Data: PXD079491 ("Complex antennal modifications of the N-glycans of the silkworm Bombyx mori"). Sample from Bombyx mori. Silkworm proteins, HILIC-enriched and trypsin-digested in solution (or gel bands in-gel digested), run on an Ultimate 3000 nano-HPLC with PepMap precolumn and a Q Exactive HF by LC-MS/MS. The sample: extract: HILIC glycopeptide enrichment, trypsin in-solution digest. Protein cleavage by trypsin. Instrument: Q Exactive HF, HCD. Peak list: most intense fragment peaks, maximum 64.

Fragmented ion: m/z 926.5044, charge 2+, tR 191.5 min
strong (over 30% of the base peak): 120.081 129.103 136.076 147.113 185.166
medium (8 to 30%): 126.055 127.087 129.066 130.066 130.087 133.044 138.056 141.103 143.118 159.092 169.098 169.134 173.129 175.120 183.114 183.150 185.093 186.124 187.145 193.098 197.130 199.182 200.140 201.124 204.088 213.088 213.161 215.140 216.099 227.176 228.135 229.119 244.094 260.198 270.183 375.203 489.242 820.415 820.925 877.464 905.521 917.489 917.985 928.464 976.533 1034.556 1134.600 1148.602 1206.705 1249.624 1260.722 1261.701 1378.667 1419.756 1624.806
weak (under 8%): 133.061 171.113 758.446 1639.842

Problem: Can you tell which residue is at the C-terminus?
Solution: K, that is, lysine.

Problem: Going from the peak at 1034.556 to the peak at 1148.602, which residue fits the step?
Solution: The gap comes to 114.046. The residue that fits is asparagine (N), residue mass 114.043.

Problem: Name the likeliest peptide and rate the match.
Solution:
1. VLGYGTLNEFEQQLLK 0.99

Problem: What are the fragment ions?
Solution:
- 120.081: F immonium
- 129.103: y1-H2O
- 130.087: y1-NH3
- 136.076: Y immonium
- 143.118: internal LG-CO
- 147.113: y1
- 171.113: internal LG
- 185.166: a2
- 187.145: internal TL-CO
- 197.130: internal TL-H2O
- 199.182: internal LL-CO
- 200.140: internal LN-CO
- 213.161: b2
- 215.140: internal TL
- 216.099: internal NE-CO
- 227.176: internal LL
- 228.135: internal LN
- 244.094: internal NE
- 260.198: y2
- 270.183: b3
- 758.446: y6
- 905.521: y7
- 917.489: precursor-H2O++
- 917.985: precursor-NH3++
- 1034.556: y8
- 1148.602: y9
- 1419.756: y12
- 1639.842: y14

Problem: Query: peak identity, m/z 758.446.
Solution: The annotation at m/z 758.446 is y6, which stands for the last 6 residues (EQQLLK), charge 1+.